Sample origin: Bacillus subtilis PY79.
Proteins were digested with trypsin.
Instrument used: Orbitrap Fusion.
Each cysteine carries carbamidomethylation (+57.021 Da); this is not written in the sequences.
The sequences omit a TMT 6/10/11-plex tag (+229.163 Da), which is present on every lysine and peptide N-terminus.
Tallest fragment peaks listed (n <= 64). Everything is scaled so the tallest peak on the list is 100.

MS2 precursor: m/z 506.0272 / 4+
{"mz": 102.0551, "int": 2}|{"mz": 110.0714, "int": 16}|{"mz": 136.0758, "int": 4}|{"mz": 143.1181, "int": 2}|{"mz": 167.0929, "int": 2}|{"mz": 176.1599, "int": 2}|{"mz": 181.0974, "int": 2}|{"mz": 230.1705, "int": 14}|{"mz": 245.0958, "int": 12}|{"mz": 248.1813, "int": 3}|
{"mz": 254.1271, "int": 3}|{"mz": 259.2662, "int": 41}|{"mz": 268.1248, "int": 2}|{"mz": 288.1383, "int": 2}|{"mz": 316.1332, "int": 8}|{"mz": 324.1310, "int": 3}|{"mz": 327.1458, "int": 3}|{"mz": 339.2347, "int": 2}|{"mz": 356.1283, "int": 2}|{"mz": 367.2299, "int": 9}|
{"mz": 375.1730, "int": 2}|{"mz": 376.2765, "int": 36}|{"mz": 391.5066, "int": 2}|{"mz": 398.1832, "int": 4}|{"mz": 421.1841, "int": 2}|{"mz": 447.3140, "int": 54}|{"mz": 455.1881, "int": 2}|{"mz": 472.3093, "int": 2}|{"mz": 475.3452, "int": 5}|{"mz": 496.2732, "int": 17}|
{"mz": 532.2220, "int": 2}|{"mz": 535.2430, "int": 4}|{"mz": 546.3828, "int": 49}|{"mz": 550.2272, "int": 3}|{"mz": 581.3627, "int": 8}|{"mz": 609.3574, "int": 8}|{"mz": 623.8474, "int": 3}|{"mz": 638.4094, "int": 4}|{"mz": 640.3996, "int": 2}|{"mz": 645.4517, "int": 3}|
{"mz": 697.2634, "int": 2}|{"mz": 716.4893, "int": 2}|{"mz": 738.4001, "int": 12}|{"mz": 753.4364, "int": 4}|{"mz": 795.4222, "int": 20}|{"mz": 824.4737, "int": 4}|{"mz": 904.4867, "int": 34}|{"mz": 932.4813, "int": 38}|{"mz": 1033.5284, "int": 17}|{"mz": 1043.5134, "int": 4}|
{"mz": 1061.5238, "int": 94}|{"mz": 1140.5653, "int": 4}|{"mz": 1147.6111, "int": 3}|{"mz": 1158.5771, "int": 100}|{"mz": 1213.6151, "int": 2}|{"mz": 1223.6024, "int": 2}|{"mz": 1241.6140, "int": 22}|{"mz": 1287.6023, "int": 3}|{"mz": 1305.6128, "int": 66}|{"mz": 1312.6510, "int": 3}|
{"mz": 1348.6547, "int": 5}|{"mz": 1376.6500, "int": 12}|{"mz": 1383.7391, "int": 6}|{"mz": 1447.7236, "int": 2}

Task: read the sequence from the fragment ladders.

The precursor ion at m/z 506.0272 carries charge 4+, so its neutral mass is 2020.080 Da.

y series, reading in from the C-terminus, initial value water plus a proton (19.018):
y1 376.2765: +357.2587 = K(+229.16)
y2 447.3140: +71.0375 = A
y3 546.3828: +99.0688 = V
y4 645.4517: +99.0689 = V
y5 716.4893: +71.0376 = A
Final y -> MH+: 1304.60 = unidentified residues

Stepping through the b ions from the N-terminus, beginning from a proton (1.007):
b1 367.2299: +366.2226 = H with the terminal +229.16
b2 496.2732: +129.0433 = E
b3 609.3574: +113.0842 = L/I
b4 738.4001: +129.0427 = E
b5 795.4222: +57.0221 = G
b6 932.4813: +137.0591 = H
b7 1061.5238: +129.0425 = E
b8 1158.5771: +97.0533 = P
b9 1305.6128: +147.0357 = M(+15.99)
b10 1376.6500: +71.0372 = A

The match is HEIEGHEPM[Oxidation]AVVAK (calculated mass 2020.082 Da). The mass differences alone cannot distinguish L from I.

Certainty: confident
Fragment matches:
  376.28 y1
  447.31 y2
  546.38 y3
  645.45 y4
  716.49 y5
  367.23 b1
  496.27 b2
  609.36 b3
  738.40 b4
  795.42 b5
  932.48 b6
  1061.52 b7
  1158.58 b8
  1305.61 b9
  1376.65 b10
  1043.51 b7-H2O
  1140.57 b8-H2O
  1241.61 b9-CH4SO
  1287.60 b9-H2O
  1312.65 b10-CH4SO
  339.23 a1
  581.36 a3
  904.49 a6
  1033.53 a7
  1348.65 a10
  245.10 internal-PM[Oxidation]
  316.13 internal-PM[Oxidation]A
  324.13 internal-EGH
  421.18 internal-GHEP
  102.06 imm(E)
  110.07 imm(H)
  230.17 cleaved tag